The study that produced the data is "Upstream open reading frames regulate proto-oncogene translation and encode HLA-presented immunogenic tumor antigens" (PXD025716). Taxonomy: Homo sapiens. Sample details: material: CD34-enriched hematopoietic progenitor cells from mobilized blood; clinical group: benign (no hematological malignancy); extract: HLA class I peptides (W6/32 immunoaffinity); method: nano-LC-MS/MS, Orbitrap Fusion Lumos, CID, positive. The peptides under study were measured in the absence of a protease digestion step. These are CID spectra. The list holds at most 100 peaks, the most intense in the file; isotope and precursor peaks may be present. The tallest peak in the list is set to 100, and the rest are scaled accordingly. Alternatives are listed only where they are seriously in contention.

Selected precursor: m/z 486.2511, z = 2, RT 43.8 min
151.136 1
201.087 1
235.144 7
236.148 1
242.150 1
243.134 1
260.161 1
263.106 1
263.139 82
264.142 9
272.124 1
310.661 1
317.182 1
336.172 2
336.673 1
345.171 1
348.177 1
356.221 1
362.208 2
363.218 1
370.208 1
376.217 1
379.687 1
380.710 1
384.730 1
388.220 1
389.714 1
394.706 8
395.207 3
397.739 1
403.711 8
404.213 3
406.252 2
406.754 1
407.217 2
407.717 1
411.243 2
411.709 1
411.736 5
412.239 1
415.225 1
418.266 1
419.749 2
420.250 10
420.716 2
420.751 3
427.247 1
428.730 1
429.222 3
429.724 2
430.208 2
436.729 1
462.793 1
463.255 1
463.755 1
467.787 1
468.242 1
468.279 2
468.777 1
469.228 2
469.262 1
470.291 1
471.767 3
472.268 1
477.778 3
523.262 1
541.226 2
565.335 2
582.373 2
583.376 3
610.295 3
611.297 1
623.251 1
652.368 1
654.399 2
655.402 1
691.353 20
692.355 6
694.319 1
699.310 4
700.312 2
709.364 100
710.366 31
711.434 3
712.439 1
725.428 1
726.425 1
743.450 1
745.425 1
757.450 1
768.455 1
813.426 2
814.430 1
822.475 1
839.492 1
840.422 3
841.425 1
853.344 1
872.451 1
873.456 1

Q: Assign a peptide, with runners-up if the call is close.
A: SAAGHVSVPF
Estimated confidence: very high, 99%

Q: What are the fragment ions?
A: 263.14 y2, 264.14 y2+i, 362.21 y3, 394.71 b9-18(2+), 395.21 b9-18(2+)+i, 403.71 b9(2+), 404.21 b9(2+)+i, 407.22 y8(2+), 407.72 y8(2+)+i, 523.26 b6, 610.30 b7, 611.30 b7+i, 691.35 b8-18, 692.36 b8-18+i, 709.36 b8, 710.37 b8+i, 813.43 y8, 814.43 y8+i
Likely also present: VYGSFASKL [z=2] - 418.27 y4, 565.34 y5, 652.37 y6, 840.42 b8, 872.45 y8